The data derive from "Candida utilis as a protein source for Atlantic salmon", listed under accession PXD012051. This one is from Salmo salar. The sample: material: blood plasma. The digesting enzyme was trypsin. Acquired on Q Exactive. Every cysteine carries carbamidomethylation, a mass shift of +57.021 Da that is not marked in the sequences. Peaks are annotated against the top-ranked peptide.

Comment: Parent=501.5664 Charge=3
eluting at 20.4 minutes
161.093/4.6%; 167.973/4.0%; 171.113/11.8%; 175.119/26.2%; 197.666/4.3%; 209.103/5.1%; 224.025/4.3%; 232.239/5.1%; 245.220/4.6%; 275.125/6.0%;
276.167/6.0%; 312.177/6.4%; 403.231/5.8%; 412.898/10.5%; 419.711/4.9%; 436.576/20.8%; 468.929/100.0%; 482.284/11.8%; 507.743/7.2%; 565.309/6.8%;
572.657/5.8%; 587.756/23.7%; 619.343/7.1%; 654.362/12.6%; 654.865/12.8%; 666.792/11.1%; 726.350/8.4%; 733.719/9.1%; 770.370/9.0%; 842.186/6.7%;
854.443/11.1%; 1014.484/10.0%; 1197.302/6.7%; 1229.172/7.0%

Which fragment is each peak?
175.119	y1
312.177	y2
482.284	y4
726.350	y6
854.443	y7
1014.484	y8
507.743	y8^2
587.756	y9^2
666.792	y11^2
171.113	b2

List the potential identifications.
GLSACCKEDAVHR
Match confidence: firm
Alternative assignments: nothing close

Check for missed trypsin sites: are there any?
n = 1; after K7.

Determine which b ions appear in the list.
b2.